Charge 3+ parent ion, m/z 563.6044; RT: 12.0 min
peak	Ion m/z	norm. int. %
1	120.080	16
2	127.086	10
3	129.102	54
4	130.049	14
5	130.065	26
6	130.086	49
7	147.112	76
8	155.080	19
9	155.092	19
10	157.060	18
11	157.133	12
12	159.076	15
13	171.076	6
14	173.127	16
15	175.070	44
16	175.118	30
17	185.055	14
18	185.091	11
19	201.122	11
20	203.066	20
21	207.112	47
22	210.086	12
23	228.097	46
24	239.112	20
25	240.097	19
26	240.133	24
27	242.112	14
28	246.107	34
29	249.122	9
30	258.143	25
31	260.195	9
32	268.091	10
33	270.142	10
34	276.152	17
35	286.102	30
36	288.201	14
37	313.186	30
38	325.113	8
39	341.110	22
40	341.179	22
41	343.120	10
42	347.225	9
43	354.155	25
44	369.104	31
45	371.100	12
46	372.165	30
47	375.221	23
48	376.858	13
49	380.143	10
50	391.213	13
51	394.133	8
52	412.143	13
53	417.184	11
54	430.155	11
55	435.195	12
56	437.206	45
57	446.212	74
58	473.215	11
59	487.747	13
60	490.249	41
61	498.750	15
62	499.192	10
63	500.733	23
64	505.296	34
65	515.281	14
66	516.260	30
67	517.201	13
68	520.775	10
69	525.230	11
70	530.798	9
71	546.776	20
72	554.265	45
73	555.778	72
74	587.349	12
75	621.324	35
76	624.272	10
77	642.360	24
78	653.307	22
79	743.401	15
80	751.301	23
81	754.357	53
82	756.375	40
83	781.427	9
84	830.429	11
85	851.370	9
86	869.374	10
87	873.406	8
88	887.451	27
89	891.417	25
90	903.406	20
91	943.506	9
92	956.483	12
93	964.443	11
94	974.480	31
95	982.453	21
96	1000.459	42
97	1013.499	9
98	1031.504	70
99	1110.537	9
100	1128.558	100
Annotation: y1+ 147.11; y2+ 260.20; y3+ 347.23; y5+ 505.30; y6+ 642.36; y7+ 743.40; y8+ 830.43; y9+ 887.45; y10+ 974.48; y10++ 487.75; y11+ 1031.50; y11++ 516.26; y12+ 1128.56; y13++ 621.32; b2+ 203.07; y1-H2O+ 129.10; y1-NH3+ 130.09; y10-H2O+ 956.48; y11-H2O+ 1013.50; y12-H2O+ 1110.54; y12-H2O++ 555.78; b2-H2O+ 185.06; b3-H2O+ 286.10; b4-H2O+ 343.12; b5-H2O+ 430.16; a2+ 175.07; internal STG-H2O 228.10; internal GSL-H2O 240.13; internal PGS 242.11; internal STG 246.11; internal GSL 258.14
Best hit: DSTGSLPGSGSTHGTSLK
Match probability: 0.99
PTMs: none; Chemical formula: C68H113N21O29; Matched intensity: 42%; Bond coverage: 13 of 17; Source protein: Nuclear receptor coactivator 2 (NCOA2, Q15596); Residues: 667-684; Observed mass: 1687.791 Da; Order taken from the database: D1-S2, T3-S5, G14-T15

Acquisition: Biological source: Homo sapiens. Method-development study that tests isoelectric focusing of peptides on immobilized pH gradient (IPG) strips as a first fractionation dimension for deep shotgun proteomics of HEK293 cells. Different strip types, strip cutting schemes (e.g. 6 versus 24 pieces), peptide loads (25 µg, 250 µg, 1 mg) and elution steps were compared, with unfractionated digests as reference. Conditions of this sample: run type: fraction series; strain: HEK293; material: cells; dose: 1 mg peptide; fraction: 04. The sample was digested using trypsin. Which fragmentation method? HCD.